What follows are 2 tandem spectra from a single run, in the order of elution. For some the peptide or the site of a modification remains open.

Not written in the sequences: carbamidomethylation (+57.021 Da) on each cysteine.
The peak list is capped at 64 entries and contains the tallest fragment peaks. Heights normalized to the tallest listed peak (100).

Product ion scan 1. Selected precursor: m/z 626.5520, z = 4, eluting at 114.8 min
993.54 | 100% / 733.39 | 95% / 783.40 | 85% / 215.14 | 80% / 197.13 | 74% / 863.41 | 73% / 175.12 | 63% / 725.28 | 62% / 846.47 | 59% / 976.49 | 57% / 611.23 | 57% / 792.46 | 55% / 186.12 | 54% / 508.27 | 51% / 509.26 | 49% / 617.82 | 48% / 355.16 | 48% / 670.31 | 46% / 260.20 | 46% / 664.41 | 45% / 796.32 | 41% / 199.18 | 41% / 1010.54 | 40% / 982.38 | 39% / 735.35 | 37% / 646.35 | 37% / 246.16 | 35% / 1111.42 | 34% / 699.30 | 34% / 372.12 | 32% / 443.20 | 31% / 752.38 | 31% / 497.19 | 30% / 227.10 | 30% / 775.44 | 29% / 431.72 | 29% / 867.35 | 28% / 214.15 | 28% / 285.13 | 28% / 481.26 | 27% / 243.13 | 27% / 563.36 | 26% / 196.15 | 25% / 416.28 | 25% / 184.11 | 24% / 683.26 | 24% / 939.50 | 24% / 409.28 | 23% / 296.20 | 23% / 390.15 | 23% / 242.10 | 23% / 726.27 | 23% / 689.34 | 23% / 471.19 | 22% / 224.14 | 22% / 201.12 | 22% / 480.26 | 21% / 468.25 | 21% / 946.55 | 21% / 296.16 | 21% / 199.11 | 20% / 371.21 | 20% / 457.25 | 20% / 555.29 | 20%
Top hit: QIFHPEQLITGKEDAANN(deam)YAWG (prob. 50%); alternatively QIFHPEQLITGKEDAAN(deam)NYAWG (prob. 40%)
Same sequence; the site is what is uncertain.
Labelled peaks, taking the likeliest candidate: 611.23 [y5] | 725.28 [y6] | 796.32 [y7] | 867.35 [y8] | 982.38 [y9] | 1111.42 [y10] | 699.30 [y13++] | 752.38 [b6] | 224.14 [b2-H2O] | 371.21 [b3-H2O] | 508.27 [b4-H2O] | 509.26 [b4-NH3] | 735.35 [b6-NH3] | 863.41 [b7-NH3] | 431.72 [b7-H2O++] | 976.49 [b8-NH3] | 214.15 [a2]

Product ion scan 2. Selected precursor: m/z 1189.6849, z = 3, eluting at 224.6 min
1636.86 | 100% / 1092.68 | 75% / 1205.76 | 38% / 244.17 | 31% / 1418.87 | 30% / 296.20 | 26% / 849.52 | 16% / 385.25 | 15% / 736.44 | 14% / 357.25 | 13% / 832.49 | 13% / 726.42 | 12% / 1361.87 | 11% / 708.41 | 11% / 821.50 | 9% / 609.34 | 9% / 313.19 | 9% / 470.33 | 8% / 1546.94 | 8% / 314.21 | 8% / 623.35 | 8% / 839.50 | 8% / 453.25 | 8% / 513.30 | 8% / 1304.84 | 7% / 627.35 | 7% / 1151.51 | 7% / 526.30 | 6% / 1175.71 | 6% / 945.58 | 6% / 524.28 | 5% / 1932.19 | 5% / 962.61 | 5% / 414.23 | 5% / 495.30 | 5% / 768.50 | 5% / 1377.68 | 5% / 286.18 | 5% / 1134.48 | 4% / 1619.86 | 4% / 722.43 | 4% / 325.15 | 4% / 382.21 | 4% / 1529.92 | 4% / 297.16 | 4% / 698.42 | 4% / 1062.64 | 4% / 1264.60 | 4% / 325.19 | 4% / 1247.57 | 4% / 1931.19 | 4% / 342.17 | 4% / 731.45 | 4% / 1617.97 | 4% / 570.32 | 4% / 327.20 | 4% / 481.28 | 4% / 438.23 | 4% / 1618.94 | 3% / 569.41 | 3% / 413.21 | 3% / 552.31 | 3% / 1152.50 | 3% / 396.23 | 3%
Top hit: (ac)-AIRNDEELNKLLGKVTIAQGGVLPNIQAVLLPK (prob. 85%)
Monoisotopic mass: 3566.0560 Da
Mass error: -6.5 ppm
Labelled peaks: 244.17 [y2] | 357.25 [y3] | 470.33 [y4] | 569.41 [y5] | 768.50 [y7] | 1092.68 [y10] | 1205.76 [y11] | 1304.84 [y12] | 1418.87 [y14] | 1546.94 [y15] | 1617.97 [y16] | 1931.19 [y19] | 1529.92 [y15-NH3] | 1619.86 [b14-NH3] | 286.18 [int TIA] | 296.20 [int VTI-H2O] | 313.19 [int IAQ] | 314.21 [int VTI] | 325.19 [int LPN] | 327.20 [int GGVL] | 385.25 [int VTIA] | 414.23 [int TIAQ] | 453.25 [int PNIQ] | 524.28 [int PNIQA] | 623.35 [int PNIQAV] | 1932.19 [y19 iso1]

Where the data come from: Species: Homo sapiens. Experimental condition: material: cell line; strain: OVCAR5. The peptide ions were fragmented by HCD.